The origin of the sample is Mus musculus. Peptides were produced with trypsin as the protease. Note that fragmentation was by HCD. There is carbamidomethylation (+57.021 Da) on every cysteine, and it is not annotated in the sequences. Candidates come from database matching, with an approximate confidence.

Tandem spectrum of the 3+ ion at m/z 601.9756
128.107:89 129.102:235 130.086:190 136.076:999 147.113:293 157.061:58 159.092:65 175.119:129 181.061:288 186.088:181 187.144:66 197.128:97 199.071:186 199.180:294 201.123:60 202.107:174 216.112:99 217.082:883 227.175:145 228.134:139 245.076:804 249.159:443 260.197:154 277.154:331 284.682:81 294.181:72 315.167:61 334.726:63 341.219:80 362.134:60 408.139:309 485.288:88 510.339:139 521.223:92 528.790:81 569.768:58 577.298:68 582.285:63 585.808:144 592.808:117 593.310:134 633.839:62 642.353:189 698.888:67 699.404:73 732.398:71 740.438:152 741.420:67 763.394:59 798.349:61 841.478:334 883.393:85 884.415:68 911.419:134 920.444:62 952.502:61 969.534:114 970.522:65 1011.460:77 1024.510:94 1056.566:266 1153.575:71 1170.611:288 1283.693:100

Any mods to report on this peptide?
No modifications to list.

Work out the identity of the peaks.
y1 +K	147.113
y2 +I	260.197
y3++ +I	187.144
y4 +H	510.339
y7 +TTE	841.478
y8 +Q	969.534
y9 +S	1056.566
y9++	528.790
y10 +N	1170.611
y10++	585.808
y11 +I	1283.693
y11++	642.353
y12++ +L	698.888
b2 +DE	245.076
b3 +Y	408.139
b4 +L	521.223
y1-H2O	129.102
y1-NH3	130.086
y8-NH3	952.502
y10-NH3	1153.575
y10-NH3++	577.298
y11-NH3++	633.839
a2	217.082
internal-LI-CO	199.180
internal-LI	227.175
internal-IN	228.134
internal-YL-CO	249.159
internal-YL	277.154
internal-INS	315.167
internal-LIN	341.219
immonium Y	136.076

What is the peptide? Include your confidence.
DEYLINSQTTEHIIK
Conf.: 0.99
Next best: none

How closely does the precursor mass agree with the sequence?
Calculated m/z 601.9756 implies an error of 0.0 ppm.

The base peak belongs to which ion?
What appears at m/z 136.076 is immonium Y, namely the immonium ion of tyrosine.

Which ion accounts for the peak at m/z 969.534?
The ion y8 accounts for m/z 969.534: the last 8 residues (QTTEHIIK), charge 1+.